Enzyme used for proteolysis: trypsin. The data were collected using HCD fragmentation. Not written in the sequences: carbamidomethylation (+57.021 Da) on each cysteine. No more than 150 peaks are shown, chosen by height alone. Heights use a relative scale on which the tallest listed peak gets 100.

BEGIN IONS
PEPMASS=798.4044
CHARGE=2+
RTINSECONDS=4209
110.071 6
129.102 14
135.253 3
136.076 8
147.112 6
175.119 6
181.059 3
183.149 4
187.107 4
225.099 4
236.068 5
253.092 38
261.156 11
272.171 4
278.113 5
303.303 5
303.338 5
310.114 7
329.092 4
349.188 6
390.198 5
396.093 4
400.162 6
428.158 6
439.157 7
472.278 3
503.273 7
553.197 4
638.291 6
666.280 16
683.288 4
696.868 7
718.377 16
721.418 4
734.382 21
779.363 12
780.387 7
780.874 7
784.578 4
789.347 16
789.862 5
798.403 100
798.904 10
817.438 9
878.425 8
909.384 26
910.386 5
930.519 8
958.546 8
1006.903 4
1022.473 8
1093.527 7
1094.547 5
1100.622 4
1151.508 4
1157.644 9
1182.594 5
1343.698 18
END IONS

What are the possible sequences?
#1 DHGEGGIIVGSALENK [99%]

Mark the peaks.
147.112	y1
261.156	y2
390.198	y3
503.273	y4
718.377	y7
817.438	y8
930.519	y9
1100.622	y11
1157.644	y12
1343.698	y14
253.092	b2
310.114	b3
439.157	b4
553.197	b6
666.280	b7
779.363	b8
878.425	b9
1022.473	b11
1093.527	b12
129.102	y1-H2O
225.099	a2
798.403	precursor²⁺
110.071	imm(H)
798.904	precursor²⁺ iso1

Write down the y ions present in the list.
y1, y2, y3, y4, y7, y8, y9, y11, y12 and y14.

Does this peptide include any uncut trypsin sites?
None were missed.

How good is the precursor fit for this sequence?
Error -0.5 ppm vs. calculated m/z 798.4048.

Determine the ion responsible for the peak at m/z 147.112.
m/z 147.112, ion y1, the last residue (K), charge 1+.